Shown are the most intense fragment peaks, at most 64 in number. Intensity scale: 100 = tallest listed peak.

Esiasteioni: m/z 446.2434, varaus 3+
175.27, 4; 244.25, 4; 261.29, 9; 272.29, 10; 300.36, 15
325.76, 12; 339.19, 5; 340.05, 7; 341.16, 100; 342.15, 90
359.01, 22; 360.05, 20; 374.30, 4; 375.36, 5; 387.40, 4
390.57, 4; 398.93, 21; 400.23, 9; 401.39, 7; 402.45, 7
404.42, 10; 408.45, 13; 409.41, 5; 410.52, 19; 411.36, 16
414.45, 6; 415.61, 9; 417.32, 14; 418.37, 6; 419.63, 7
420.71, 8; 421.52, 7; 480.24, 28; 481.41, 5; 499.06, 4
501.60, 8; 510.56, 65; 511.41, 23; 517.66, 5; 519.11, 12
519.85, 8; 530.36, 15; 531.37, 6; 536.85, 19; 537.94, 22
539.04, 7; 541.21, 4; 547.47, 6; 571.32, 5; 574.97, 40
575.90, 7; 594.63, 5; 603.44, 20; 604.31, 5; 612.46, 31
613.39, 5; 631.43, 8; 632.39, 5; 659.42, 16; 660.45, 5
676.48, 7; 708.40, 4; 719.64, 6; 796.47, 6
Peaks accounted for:
175.27: y1
272.29: a2
300.36: b2
398.93: y6++
400.23: a3 or y3-NH3
404.42: b6++
417.32: y3
510.56: y8-H2O++
530.36: y4
531.37: y4 isotope
541.21: b4
603.44: y9-H2O++
612.46: y9++
659.42: y5
796.47: y6
Call: LE(+57.02)QLHELLER, probability 85%
PTMs: carbamidomethylation on E2; Chemical formula: C58H97N17O19; Mass error: -4.7 ppm; Backbone bonds with an ion: 7 of 9; Protein match: Poly granule-associated protein (PP_5008, Q88D20); Position in protein: 125-134; Observed mass: 1335.708 Da; Order not fixed by the main ion series: Q3-L4, L8-E9

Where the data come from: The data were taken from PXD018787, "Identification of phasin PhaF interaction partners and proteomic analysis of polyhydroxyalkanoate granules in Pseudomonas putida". The biological material was derived from Pseudomonas putida KT2440. Experimental condition: strain: KT2440; material: PHA granules; medium: M63 nitrogen-limited minimal medium with 15 mM sodium octanoate; time: 24 hours; extract: sucrose gradient granule isolation. Digestion was done with trypsin. MS2 spectra: CID, acquired on LTQ Orbitrap Velos. The fragment scans are low resolution (about ±0.5 m/z).